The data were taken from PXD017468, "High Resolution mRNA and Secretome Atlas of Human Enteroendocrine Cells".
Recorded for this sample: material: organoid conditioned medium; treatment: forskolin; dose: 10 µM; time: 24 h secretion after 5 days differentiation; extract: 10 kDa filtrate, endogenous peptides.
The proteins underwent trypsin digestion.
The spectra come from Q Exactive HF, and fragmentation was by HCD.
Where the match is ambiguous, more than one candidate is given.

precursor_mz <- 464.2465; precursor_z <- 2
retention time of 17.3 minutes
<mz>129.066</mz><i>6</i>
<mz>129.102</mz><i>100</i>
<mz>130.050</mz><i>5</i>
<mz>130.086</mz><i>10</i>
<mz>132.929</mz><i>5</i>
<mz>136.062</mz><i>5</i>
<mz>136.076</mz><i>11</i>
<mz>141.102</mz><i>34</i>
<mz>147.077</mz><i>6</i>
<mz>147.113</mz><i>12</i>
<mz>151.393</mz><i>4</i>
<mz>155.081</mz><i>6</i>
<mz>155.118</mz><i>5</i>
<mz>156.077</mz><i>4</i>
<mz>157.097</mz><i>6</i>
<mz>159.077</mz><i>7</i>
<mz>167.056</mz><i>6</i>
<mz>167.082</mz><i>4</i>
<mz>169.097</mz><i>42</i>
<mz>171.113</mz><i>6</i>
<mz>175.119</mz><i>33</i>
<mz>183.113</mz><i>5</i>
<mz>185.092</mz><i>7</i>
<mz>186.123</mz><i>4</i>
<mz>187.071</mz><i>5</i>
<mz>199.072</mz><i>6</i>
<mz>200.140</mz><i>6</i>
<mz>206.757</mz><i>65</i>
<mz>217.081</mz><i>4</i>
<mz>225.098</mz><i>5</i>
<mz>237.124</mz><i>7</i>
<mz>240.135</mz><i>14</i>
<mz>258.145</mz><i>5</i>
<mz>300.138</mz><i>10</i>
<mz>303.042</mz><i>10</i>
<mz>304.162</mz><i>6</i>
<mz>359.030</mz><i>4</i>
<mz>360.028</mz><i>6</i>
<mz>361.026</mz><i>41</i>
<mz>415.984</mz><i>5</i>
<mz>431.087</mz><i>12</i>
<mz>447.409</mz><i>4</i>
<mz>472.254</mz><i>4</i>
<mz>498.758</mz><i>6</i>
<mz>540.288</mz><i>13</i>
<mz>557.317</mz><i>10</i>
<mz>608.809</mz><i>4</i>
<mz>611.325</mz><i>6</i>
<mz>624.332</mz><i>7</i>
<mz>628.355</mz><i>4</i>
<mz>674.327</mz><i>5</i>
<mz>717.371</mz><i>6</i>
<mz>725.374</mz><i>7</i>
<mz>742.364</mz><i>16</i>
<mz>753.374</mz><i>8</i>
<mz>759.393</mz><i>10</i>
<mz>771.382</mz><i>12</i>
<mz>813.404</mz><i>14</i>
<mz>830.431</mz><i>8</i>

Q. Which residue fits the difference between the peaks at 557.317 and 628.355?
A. Observed 71.038, residue mass 71.037, matched to alanine (A).

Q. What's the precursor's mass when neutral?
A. The calculation (m/z − 1.00728) × 2 returns 926.478 Da.

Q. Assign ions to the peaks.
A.
175.12,y1
304.16,y2
557.32,y4
628.36,y5
759.39,y6
830.43,y7
169.10,b2
300.14,b3
624.33,b6
753.37,b7
540.29,y4-NH3
611.33,y5-NH3
742.36,y6-NH3
813.40,y7-NH3
141.10,a2
725.37,a7

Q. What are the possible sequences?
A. PAMAPRER
Confidence: firm, 99%
Competing matches: none close

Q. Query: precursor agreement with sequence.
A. The calculated m/z comes out at 464.2451, for an error of +3.0 ppm.

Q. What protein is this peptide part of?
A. Somatostatin (SST, P61278), residues 94 to 101.